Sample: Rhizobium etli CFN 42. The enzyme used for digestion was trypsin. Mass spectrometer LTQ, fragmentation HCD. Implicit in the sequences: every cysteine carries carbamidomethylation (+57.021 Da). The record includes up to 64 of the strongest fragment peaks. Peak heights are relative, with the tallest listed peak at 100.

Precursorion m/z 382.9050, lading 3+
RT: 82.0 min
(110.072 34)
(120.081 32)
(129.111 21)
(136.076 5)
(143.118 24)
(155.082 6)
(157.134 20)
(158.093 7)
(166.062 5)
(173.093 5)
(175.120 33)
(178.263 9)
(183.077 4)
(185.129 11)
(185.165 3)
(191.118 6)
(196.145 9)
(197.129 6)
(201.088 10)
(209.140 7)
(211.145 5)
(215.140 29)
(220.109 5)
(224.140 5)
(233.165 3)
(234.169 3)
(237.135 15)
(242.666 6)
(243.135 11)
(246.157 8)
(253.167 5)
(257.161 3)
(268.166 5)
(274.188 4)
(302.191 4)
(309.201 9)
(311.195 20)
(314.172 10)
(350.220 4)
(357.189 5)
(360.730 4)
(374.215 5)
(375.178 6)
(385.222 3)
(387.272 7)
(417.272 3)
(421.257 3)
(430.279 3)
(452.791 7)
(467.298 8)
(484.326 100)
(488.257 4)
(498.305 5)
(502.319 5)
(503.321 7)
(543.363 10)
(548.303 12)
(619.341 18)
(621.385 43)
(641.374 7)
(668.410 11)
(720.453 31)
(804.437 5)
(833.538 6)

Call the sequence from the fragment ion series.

A precursor at m/z 382.9050 with charge 3+ means a neutral mass of 1145.693 Da.

From the C-terminus, the y series, with water plus one proton (19.018) as its origin:
y1 175.120: +156.102 = R
y2 274.188: +99.068 = V
y3 387.272: +113.084 = L/I
y4 484.326: +97.054 = P
y5 621.385: +137.059 = H
y6 720.453: +99.068 = V
y7 833.538: +113.085 = L/I
MH+ minus the last y ion: 313.16 = residues not identified by this step

b ladder as read from the N-terminus, with a proton (1.007) as the base:
b2 243.135: +242.128 = a gap that fits E + L/I, or K + N (order open)
b3 314.172: +71.037 = A

Reading, N- to C-terminus: {242.128}ALVHPLVR (unresolved stretches are given as masses). Leu and Ile weigh the same, so both are written L.

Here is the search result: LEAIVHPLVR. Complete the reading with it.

242.128: LE, 242.127 by calculation
Total: 1145.692 Da calculated, 1145.693 Da from the precursor.

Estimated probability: 99%
Fragment ions:
484.326  y4
621.385  y5
110.072  immonium H
175.120  y1
720.453  y6
215.140  a2
311.195  y5²⁺
157.134  int(AI-CO)
237.135  int(VH)
185.129  int(AI)
243.135  b2
314.172  b3
201.088  int(EA)
467.298  y4-NH3
387.272  y3
158.093  y1-NH3
452.791  y8²⁺
209.140  int(VH-CO)
242.666  y4²⁺
833.538  y7
173.093  int(EA-CO)
211.145  int(PL)
360.730  y6²⁺
274.188  y2
183.077  int(EA-H2O)
350.220  int(IVH)
417.272  y7²⁺
421.257  int(AIVH)
257.161  y2-NH3